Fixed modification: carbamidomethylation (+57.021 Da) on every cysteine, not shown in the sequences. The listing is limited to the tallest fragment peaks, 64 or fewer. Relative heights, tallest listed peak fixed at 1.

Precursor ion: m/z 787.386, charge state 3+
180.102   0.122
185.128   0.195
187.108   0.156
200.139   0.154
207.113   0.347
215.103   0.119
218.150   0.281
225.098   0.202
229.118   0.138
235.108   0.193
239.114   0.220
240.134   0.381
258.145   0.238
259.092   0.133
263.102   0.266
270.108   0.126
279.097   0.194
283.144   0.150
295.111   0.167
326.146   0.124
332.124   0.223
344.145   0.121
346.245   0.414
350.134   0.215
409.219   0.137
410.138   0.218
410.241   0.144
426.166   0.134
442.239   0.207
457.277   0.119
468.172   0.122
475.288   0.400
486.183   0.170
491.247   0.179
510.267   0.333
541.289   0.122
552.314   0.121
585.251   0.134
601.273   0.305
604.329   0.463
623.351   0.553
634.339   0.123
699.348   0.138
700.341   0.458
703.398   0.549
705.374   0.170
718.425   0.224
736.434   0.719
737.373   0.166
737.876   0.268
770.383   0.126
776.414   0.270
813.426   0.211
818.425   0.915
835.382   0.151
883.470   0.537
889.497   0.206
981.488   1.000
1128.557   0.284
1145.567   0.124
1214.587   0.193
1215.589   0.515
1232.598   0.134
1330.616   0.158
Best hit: ALSHTLLM[Oxidation]FDSFYDVEEKAK 99%
Cleavages seen: 16 of 19
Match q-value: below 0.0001
Species: Aliivibrio salmonicida
Explained peaks: b_2 185.128; DV-CO internal 187.108; y_2-H2O 200.139; SF-CO internal 207.113; DV internal 215.103; y_2 218.150; SH internal 225.098; VE internal 229.118; SF internal 235.108; HT internal 239.114; EK-H2O internal 240.134; EK internal 258.145; EE internal 259.092; FD internal 263.102; YD internal 279.097; M[Oxidation]F internal 295.111; SHT internal 326.146; FDS-H2O internal 332.124; DVE internal 344.145; y_3 346.245; FDS internal 350.134; b_4 409.219; M[Oxidation]FD internal 410.138; FYD internal 426.166; b_8++ 442.239; y_4-H2O 457.277; y_4 475.288; y_8++ 491.247; b_5 510.267; y_5 604.329; b_6 623.351; y_6 703.398; b_7-H2O 718.425; b_7 736.434; y_7 818.425; b_8 883.470; y_8 981.488; y_9 1128.557; b_10 1145.567; b_11-H2O 1214.587; y_10 1215.589; b_11 1232.598; y_11 1330.616

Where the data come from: Source species: Aliivibrio salmonicida LFI1238. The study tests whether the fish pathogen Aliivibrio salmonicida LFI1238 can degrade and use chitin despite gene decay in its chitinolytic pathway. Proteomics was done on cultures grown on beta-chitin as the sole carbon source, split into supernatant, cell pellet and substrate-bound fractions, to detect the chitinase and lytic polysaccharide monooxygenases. Experimental condition: strain: LFI1238; medium: minimal medium with 1% beta-chitin as sole carbon source; time: mid-exponential phase. Enzymatic digestion was performed using trypsin. Tandem mass spectra were obtained on Q Exactive by means of HCD fragmentation.